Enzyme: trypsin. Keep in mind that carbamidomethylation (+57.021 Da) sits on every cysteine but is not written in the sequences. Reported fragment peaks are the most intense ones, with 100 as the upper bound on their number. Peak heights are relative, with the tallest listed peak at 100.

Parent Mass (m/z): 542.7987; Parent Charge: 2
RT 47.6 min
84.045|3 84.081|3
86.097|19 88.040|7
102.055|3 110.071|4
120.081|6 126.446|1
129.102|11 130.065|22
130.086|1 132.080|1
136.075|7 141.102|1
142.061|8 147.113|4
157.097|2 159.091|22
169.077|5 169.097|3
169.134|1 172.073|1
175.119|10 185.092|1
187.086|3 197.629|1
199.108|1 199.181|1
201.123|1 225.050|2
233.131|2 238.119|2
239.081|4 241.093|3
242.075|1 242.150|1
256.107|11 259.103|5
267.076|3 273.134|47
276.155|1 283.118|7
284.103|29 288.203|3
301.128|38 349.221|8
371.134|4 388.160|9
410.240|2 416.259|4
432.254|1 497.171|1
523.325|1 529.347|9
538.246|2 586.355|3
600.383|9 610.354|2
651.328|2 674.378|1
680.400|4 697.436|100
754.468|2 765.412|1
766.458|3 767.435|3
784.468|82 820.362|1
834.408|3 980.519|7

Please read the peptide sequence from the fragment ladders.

The precursor ion (m/z 542.7987, charge 2+) has a neutral mass of 1083.583 Da.

y series | from C-terminus | start H2O + H+ (19.018):
y1 175.119: +156.101 = R
y2 288.203: +113.084 = L/I
y3 416.259: +128.056 = Q
y4 529.347: +113.088 = L/I
y5 600.383: +71.036 = A
y6 697.436: +97.053 = P
y7 784.468: +87.032 = S
Between the last y ion and the whole peptide (MH+): 300.12 = maybe H + Y, or N + W; order not shown

b fragments, read from the N-terminus, starting with one proton (1.007):
b2 301.128: +300.121 = maybe H + Y, or N + W; order not shown
b3 388.160: +87.032 = S

These singly charged ions give only part of the sequence: (300.121 Da)SPALQLR. L is written for L/I.

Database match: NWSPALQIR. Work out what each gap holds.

Gap 300.121 -> NW (300.122)
Calculated mass 1083.583 Da; observed 1083.583 Da.

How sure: 0.99
Explained peaks: y1 175.119 | y2 288.203 | y3 416.259 | y4 529.347 | y5 600.383 | y6 697.436 | y6++ 349.221 | y7 784.468 | b2 301.128 | b3 388.160 | y7-H2O 766.458 | y7-NH3 767.435 | b2-H2O 283.118 | b2-NH3 284.103 | b3-NH3 371.134 | b5-H2O 538.246 | b6-H2O 651.328 | a2 273.134 | internal-PA-CO 141.102 | internal-SP-CO 157.097 | internal-PA 169.097 | internal-SP 185.092 | internal-LQ 242.150 | internal-PALQ 410.240 | internal-PALQI 523.325 | immonium Q-NH3 84.045 | immonium L/I 86.097 | immonium W 159.091